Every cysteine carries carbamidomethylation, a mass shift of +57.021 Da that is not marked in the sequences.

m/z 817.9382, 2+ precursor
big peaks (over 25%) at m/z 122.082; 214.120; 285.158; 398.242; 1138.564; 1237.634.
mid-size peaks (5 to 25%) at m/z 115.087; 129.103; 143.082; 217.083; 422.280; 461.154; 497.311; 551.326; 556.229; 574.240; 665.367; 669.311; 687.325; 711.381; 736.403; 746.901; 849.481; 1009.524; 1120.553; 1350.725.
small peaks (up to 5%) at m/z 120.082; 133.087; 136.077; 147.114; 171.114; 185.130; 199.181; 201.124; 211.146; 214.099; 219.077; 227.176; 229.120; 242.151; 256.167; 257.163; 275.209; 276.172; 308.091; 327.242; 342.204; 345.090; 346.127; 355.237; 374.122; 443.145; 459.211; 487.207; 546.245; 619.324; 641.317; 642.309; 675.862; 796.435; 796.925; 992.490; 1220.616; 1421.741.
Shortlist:
#1 (carb)-VAALVECIANEFKK (90%)
Modified residues: carbamylation on the N-terminus; Molecular formula: C72H119N19O22S; Bond coverage: 13 of 13; Protein match: Putative conserved plasma membrane protein (A0A4D5RN48); Measured neutral mass: 1633.862 Da
Peak identities: 147.114 = y1+; 275.209 = y2+; 422.280 = y3+; 551.326 = y4+; 665.367 = y5+; 736.403 = y6+; 849.481 = y7+; 1009.524 = y8+; 1138.564 = y9+; 1237.634 = y10+; 619.324 = y10++; 1350.725 = y11+; 675.862 = y11++; 711.381 = y12++; 746.901 = y13++; 143.082 = b1+; 214.120 = b2+; 285.158 = b3+; 398.242 = b4+; 497.311 = b5+; 129.103 = y1-H2O+; 992.490 = y8-NH3+; 1120.553 = y9-H2O+; 1220.616 = y10-NH3+; 115.087 = a1+; 257.163 = a3+; 185.130 = AL internal; 201.124 = VE-CO internal; 229.120 = VE internal; 256.167 = AAL internal; 276.172 = FK internal; 342.204 = LVE internal; 355.237 = AALV internal; 120.082 = immonium F

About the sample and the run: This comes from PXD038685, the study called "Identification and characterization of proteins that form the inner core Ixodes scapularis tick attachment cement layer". Organisms in this study: Ixodes scapularis and Oryctolagus cuniculus. Recorded for this sample: extract: urea protein extract, trypsin digest. Digest: trypsin. The instrument was Q Exactive HF.